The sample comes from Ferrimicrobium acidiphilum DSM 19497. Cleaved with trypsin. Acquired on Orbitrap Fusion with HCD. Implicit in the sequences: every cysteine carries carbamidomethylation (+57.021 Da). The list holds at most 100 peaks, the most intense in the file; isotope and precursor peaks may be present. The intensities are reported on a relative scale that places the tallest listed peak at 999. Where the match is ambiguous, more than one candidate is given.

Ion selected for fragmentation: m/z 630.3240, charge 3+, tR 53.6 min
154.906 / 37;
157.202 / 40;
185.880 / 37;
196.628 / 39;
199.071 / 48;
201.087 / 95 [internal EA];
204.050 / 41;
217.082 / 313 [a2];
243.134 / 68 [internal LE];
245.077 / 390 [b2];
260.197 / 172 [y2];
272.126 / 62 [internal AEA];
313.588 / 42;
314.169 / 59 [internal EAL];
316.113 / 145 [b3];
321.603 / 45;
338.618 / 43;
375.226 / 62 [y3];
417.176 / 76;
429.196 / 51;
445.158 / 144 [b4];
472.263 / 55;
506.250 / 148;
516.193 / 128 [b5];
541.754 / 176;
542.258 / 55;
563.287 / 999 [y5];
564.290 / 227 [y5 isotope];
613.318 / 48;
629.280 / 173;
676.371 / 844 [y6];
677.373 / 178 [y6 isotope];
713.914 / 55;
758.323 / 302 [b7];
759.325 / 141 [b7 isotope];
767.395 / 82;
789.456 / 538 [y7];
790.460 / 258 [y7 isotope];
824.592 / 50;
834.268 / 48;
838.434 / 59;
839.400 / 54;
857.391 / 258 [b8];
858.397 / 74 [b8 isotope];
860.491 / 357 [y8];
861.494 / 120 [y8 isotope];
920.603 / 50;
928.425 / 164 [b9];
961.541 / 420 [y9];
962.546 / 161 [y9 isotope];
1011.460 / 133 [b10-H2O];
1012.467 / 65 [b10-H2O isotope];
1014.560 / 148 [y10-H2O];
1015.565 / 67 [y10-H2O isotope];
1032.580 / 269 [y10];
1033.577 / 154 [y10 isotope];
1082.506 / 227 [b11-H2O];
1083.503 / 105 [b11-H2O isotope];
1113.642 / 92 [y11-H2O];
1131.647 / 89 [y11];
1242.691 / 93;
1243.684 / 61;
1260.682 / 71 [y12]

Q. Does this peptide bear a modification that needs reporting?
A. None.

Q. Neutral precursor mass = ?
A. The m/z less the proton mass (1.00728), all multiplied by 3, is 1887.950 Da.

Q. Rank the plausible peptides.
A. {"DEAEALEVATAILGMDIK": "99%"}

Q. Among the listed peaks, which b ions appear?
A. b2, b3, b4, b5, b7, b8 and b9.

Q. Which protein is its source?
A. Succinate--CoA ligase [ADP-forming] subunit beta (sucC, A0A0D8FTE7), residues 64 to 81.

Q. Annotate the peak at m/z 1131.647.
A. m/z 1131.647 is y11: the last 11 residues (VATAILGMDIK), charge 1+.

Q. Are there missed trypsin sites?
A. No site was missed.